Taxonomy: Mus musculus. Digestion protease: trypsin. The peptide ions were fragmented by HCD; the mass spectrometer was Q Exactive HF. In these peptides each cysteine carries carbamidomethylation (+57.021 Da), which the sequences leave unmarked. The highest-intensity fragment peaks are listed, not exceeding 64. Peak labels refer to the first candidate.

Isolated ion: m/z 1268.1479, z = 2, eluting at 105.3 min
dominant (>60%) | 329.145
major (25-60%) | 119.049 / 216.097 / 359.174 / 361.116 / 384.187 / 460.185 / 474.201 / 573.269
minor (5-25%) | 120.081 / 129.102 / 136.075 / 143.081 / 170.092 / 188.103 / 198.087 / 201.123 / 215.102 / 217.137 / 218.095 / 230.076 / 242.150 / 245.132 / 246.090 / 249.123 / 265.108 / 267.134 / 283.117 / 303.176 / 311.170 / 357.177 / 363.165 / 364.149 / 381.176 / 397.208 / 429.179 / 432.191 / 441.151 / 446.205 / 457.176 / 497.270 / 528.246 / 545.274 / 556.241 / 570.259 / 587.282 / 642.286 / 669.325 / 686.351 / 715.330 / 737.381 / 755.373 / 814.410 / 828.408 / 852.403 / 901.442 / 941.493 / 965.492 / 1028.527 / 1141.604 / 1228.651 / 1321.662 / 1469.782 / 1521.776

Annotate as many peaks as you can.
267.134 y2 +TF, 381.176 y3 +N, 737.381 y6 +KDI, 852.403 y7 +D, 965.492 y8 +L, 1321.662 y11 +LDQ, 1521.776 y13 +SL, 215.102 b2 +VD, 329.145 b3 +N, 460.185 b4 +M, 573.269 b5 +I, 686.351 b6 +I, 814.410 b7 +Q, 901.442 b8 +S, 249.123 y2-H2O, 363.165 y3-H2O, 364.149 y3-NH3, 556.241 b5-NH3, 669.325 b6-NH3, 432.191 a4, 545.274 a5, 357.177 internal LDQ, 359.174 internal NMI, 361.116 internal DNM, 474.201 internal DNMI, 120.081 imm F

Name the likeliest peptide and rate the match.
#1 VDNMIIQSISLLDQLDKDINTF [confident]

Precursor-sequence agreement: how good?
m/z (calc) = 1268.1542; error = -5.0 ppm.

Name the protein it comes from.
Nucleolar protein 56 (Nop56, Q9D6Z1), residues 164 to 185.

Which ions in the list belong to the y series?
y2, y3, y6, y7, y8, y11 and y13.

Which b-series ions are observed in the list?
b2, b3, b4, b5, b6, b7 and b8.